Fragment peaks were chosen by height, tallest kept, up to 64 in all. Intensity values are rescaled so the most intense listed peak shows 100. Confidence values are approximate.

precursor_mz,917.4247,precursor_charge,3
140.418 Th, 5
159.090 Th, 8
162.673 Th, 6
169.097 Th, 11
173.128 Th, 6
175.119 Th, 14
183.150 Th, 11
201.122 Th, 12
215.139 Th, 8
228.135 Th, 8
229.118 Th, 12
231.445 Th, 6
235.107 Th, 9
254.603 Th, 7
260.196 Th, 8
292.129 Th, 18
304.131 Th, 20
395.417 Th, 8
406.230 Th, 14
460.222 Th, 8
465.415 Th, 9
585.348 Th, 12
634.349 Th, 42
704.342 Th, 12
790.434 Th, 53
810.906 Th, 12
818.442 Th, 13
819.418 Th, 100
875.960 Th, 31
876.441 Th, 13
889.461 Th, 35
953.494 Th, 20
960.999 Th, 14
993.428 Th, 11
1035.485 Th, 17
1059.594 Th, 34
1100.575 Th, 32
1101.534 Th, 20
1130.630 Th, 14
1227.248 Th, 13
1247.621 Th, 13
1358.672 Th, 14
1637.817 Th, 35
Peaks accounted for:
imm W	159.090
y(1)	175.119
internal VE-CO	201.122
internal VE	229.118
y(12)++	634.349
y(16)-NH3++	810.906
y(7)	818.442
y(16)++	819.418
y(17)++	875.960
y(8)	889.461
y(10)	1059.594
y(11)	1130.630
y(16)	1637.817
Sequence: M[+15.9949]NGYNAM[+15.9949]WLPGTDHAGIATQSVVER [probable, 90%]
Mods: oxidation on M1 and oxidation on M7
Formula: C117H180N34O39S2
Intensity explained: 47%
Backbone bonds with an ion: 8 of 24
From protein: Valine--tRNA ligase (valS, A0A161PUX0)
Residues: 72-96
Order not fixed by the main ion series: M1-W8, P10-D13, G16-I17, T19-E24

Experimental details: The sample: organism: Bdellovibrio bacteriovorus; material: cells; extract: whole cell extract; method: Q Exactive, HCD, 120 min gradient. Digestion protease: trypsin. Fragmentation by HCD.